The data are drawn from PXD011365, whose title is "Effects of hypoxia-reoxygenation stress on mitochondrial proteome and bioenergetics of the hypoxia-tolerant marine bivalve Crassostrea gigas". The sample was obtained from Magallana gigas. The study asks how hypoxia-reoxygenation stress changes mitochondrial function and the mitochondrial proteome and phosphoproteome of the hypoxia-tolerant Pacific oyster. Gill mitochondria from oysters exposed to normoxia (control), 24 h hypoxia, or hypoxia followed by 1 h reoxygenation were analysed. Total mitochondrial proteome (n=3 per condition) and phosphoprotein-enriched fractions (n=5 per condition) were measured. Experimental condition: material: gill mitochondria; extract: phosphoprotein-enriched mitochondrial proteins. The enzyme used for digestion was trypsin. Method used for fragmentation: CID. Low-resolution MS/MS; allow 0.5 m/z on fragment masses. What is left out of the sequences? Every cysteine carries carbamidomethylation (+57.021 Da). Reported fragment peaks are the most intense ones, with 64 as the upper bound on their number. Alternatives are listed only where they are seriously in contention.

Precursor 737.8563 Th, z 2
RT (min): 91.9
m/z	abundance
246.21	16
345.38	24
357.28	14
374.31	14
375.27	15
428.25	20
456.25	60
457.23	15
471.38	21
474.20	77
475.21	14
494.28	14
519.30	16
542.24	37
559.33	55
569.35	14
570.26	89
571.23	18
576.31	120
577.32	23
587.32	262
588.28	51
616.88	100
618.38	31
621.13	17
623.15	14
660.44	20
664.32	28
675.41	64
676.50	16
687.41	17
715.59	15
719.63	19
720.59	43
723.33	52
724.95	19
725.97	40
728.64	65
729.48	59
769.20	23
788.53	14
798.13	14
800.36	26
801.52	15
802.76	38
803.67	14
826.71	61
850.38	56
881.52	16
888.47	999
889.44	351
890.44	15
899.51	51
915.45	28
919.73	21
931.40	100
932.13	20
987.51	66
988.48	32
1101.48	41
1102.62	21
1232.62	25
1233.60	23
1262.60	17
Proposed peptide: IEMNVPMNELER
Estimated probability: 0.90
Competing matches: none
Modified residues: none | Molecular formula: C61H103N17O21S2 | Calculated mass: 1473.6956 Da | Mass error: +1.7 ppm | Intensity explained: 58% | Protein match: Uncharacterized protein (A0A8W8IGH8) | Organism: Magallana gigas | Stretches of unproven order: I1-E2, P6-R12
Interpreted peaks:
888.47 → y7
889.44 → y7 isotope
587.32 → b5
616.88 → y10^2+
570.26 → b5-17
987.51 → y8
559.33 → a5
588.28 → b5 isotope
1101.48 → y9
988.48 → y8 isotope
1232.62 → y10
1233.60 → y10 isotope
471.38 → b4-17
1102.62 → y9 isotope
571.23 → b5-17 isotope